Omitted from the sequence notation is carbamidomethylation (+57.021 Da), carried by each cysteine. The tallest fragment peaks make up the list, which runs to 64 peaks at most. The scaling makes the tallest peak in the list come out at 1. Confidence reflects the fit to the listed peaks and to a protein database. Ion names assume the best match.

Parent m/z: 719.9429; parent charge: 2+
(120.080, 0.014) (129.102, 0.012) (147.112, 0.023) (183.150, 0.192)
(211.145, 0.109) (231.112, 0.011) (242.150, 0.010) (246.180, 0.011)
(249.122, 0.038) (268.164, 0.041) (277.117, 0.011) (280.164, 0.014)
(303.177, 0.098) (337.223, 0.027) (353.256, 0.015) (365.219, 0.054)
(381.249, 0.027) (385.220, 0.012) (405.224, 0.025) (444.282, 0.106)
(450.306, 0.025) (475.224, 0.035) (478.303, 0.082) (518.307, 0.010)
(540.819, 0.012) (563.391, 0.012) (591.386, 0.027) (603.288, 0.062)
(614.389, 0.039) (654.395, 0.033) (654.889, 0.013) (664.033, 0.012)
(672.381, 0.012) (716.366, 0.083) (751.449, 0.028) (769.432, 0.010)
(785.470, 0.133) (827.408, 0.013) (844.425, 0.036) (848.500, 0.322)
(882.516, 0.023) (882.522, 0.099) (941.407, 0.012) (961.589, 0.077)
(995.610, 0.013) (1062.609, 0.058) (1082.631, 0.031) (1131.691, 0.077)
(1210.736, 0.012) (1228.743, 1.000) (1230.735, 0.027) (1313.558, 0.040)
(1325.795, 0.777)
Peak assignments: 147.112 (y1), 246.180 (y2), 444.282 (y4), 614.389 (y6), 751.449 (y7), 848.500 (y8), 961.589 (y9), 1131.691 (y11), 1228.743 (y12), 1325.795 (y13), 211.145 (b2), 365.219 (b4), 478.303 (b5), 591.386 (b6), 882.522 (b9), 995.610 (b10), 129.102 (y1-H2O), 1210.736 (y12-H2O), 654.395 (y13-H2O++), 654.889 (y13-NH3++), 183.150 (a2), 337.223 (a4), 450.306 (a5), 563.391 (a6), 268.164 (int PGI), 381.249 (int PGIL), 405.224 (int LPHG)
Proposed sequence: LPPGILPHGLPTVK (confidence 99%)
Chemical formula: C69H115N17O16; Calculated monoisotopic mass: 1437.8708 Da; Residues whose order the peaks leave open: P11-T12

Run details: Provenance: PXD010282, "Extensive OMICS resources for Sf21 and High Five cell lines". The study covers Spodoptera frugiperda and Trichoplusia ni. Recorded for this sample: strain: High Five; material: cells; extract: tryptic peptides, high pH reversed-phase prefractionated; method: MaxQuant Andromeda peak list, HCD FTMS. The sample was digested using trypsin. Peaks come from MaxQuant's processed lists, in which most multiply charged fragments are given as 1+.